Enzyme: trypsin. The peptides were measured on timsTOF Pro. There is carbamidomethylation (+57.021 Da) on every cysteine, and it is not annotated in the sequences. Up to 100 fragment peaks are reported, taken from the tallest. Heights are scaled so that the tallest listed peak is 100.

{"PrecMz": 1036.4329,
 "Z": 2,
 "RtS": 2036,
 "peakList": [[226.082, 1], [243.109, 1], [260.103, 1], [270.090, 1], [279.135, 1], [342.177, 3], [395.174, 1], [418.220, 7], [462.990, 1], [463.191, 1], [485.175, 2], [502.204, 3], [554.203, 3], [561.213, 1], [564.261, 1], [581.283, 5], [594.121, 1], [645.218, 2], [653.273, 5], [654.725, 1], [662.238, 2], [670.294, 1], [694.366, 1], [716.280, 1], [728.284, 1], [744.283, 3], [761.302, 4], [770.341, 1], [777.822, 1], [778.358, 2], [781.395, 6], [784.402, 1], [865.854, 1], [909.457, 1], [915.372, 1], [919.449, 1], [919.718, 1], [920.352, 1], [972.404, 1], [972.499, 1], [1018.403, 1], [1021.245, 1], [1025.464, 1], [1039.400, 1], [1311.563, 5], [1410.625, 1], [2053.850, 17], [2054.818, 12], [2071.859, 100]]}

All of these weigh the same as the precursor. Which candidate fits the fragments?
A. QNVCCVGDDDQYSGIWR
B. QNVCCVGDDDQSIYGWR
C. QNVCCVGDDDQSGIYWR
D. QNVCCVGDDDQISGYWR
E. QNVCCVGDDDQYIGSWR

Select B (QNVCCVGDDDQSIYGWR). Matched b and y fragment ions: 12 for A, 15 for B, 13 for C, 13 for D and 12 for E.

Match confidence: confident, 99%
Interpreted peaks:
- 2071.859: parent
- 418.220: y3
- 781.395: y6
- 581.283: y4
- 1311.563: y11
- 761.302: b6
- 744.283: b6-NH3
- 342.177: b3
- 502.204: b4
- 645.218: b5-NH3
- 485.175: b4-NH3
- 662.238: b5
- 564.261: y4-NH3
- 972.404: y16++
- 915.372: y15++
- 694.366: y5
- 1410.625: y12
- 243.109: b2
- 865.854: y14++
- 226.082: b2-NH3
- 909.457: y7